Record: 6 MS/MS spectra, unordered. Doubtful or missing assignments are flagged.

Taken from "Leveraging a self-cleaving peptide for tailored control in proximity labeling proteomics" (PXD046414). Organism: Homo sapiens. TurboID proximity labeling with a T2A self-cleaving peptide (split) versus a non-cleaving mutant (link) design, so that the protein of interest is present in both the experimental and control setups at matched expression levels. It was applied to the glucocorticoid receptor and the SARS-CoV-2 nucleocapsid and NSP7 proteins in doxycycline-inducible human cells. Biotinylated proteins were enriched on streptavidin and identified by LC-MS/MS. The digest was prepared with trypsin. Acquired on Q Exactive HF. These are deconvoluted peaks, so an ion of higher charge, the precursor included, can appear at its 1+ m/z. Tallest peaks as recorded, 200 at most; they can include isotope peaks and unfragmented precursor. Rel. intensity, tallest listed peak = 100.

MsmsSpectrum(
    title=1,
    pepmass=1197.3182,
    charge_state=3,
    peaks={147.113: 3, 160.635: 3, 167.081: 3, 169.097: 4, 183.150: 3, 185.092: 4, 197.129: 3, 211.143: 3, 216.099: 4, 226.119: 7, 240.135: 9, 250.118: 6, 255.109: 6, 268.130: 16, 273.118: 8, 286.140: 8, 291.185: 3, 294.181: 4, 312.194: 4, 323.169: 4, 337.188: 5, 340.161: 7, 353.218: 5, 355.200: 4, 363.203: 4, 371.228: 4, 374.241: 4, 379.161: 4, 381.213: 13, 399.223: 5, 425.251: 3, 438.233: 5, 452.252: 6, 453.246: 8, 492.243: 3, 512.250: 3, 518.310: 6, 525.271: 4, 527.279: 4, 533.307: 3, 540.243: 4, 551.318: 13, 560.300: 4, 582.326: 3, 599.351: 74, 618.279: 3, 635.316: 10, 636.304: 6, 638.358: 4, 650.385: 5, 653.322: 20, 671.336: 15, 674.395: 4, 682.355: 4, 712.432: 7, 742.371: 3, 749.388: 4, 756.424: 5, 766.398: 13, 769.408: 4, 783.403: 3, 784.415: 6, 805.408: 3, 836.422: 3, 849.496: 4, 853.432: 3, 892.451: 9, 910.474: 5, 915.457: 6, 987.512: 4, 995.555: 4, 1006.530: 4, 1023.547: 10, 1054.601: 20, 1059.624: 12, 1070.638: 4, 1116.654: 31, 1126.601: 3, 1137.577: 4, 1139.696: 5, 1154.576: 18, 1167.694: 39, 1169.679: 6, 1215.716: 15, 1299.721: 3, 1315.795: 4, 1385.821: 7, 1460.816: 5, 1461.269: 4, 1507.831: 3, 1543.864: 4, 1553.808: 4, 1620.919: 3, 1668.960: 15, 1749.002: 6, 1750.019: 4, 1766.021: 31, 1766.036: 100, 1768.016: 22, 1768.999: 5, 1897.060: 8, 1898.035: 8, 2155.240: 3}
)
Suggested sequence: GSQPSTIPAAPLTTNSGLMPPSVAVVGPLHIPQNIK
Confidence: probable
Other candidates: -
What each peak is:
y17: 1766.036
y5: 599.351
y10: 1116.654
b7-18: 653.322
int. PST-18: 268.130
y16: 1668.960
b7: 671.336
y11: 1215.716
int. PAAPLT: 551.318
int. PPSV: 381.213
y9: 1059.624
int. PAA: 240.135
b10-18: 892.451
int. PST: 286.140
int. IPQN: 453.246
y18: 1897.060
b3: 273.118
y6: 712.432
y13: 1385.821
int. QP: 226.119
int. PQN: 340.161
y17-17: 1749.002
int. PPSVA: 452.252
b3-18: 255.109
int. IPAA: 353.218
b10: 910.474
int. PSTI: 399.223
int. PAAP: 337.188
int. SQ: 216.099
int. PLTTN: 527.279
b6-18: 540.243
int. TIP-18: 294.181
int. PS: 185.092
int. PSVA: 355.200
y7: 849.496
int. TIP: 312.194
y17-17 M+1: 1750.019
int. PA: 169.097
y3: 374.241
int. IP-28: 183.150
y30-18^2+: 1507.831
int. IP: 211.143
int. PS-18: 167.081
y5-17: 582.326
y7^2+: 425.251
y1: 147.113

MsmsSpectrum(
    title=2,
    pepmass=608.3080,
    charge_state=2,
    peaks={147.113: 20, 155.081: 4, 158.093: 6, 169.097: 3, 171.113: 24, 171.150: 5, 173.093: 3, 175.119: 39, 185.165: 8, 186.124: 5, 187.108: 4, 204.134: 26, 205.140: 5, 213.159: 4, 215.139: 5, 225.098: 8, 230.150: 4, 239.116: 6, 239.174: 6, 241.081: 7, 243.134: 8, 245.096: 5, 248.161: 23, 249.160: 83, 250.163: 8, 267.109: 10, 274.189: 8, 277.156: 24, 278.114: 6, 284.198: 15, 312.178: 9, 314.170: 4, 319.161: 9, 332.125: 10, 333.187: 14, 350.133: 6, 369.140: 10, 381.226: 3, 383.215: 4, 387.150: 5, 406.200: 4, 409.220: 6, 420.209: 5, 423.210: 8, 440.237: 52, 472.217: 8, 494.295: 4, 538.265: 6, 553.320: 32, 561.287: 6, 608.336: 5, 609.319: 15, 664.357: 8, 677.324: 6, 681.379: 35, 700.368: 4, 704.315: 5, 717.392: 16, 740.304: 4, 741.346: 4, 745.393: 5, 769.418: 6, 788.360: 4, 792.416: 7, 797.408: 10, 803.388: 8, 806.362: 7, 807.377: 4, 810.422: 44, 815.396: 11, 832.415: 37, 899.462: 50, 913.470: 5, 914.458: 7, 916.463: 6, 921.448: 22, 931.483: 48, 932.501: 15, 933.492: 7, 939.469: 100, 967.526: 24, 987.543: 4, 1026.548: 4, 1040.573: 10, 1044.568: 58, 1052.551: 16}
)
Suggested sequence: YLEEQIGAHR
Confidence: confident
Other candidates: -
What each peak is:
y8: 939.469
a2: 249.160
y4: 440.237
y7: 810.422
y1: 175.119
y6: 681.379
y5: 553.320
int. IG: 171.113
b2: 277.156
y8-18: 921.448
y9: 1052.551
b7-18: 815.396
int. EEQ-18: 369.140
y2: 312.178
y4-17: 423.210
a2 M+1: 250.163
y6-17: 664.357
int. LE: 243.134
y7-18: 792.416
y1-17: 158.093
int. LE-28: 215.139
int. EEQ: 387.150
y3: 383.215
b3: 406.200

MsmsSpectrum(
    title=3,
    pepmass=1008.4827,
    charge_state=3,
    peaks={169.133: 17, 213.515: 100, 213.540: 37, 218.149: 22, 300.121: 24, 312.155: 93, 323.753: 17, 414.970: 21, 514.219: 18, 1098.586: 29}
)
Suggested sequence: SDPVDPDKEPEKEDVSASGPSPEATQLAK
Confidence: possible
Other candidates: -
What each peak is:
int. DPV: 312.155
y11: 1098.586
b3: 300.121
y2: 218.149
b5: 514.219

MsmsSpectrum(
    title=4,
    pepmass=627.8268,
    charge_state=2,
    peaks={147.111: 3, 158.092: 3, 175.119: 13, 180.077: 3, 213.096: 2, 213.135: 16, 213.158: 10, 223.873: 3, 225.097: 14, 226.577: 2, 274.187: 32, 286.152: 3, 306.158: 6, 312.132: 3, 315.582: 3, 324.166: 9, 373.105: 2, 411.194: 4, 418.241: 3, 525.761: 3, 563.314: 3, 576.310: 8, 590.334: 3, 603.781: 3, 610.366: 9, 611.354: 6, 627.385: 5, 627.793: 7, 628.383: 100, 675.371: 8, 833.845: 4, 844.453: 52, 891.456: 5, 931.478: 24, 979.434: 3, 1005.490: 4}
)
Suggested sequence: VSHSPALSSDVR
Confidence: probable
Other candidates: -
What each peak is:
y8: 844.453
y2: 274.187
y9: 931.478
int. SH: 225.097
y1: 175.119
b3: 324.166
b3-18: 306.158
b4: 411.194
y10-18^2+: 525.761
y1-17: 158.092
int. SHS: 312.132

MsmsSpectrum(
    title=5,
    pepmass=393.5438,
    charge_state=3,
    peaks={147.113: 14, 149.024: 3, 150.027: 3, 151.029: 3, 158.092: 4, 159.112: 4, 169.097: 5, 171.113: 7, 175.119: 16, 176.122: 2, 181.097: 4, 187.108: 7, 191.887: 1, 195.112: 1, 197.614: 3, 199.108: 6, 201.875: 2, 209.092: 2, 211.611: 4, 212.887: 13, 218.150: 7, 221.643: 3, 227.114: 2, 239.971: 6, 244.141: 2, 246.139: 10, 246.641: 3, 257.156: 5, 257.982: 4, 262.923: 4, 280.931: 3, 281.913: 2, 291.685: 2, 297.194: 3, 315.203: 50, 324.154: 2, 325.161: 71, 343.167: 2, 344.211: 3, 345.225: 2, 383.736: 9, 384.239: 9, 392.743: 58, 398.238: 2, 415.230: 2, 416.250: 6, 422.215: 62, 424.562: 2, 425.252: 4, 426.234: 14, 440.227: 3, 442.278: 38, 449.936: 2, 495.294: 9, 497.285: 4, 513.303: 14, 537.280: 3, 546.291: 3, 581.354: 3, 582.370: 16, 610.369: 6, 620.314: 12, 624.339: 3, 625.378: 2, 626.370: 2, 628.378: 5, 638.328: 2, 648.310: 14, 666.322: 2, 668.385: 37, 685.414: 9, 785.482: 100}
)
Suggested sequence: EGRPPEPTPAK
Confidence: confident
Other candidates: -
What each peak is:
b3-18: 325.161
b4-18: 422.215
y3: 315.203
y5: 513.303
b6-18: 648.310
y1: 147.113
y5-18: 495.294
int. PT-28: 171.113
y2: 218.150
y4: 416.250
int. PT: 199.108
int. PA: 169.097
y5^2+: 257.156
b4-18^2+: 211.611
int. PT-18: 181.097
b4: 440.227
b5: 537.280
y6-18: 624.339
y3-18: 297.194
y4-18: 398.238
int. PPE: 324.154
a6: 638.328
b6: 666.322
int. PP: 195.112

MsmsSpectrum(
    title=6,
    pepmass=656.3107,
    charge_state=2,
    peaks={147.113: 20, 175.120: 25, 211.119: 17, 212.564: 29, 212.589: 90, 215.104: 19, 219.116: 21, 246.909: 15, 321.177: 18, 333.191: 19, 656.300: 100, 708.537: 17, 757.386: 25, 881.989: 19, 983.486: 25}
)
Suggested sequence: VDNPEADHLSSK
Confidence: probable
Other candidates: -
What each peak is:
y7: 757.386
y9: 983.486
y1: 147.113
b2: 215.104
y3: 321.177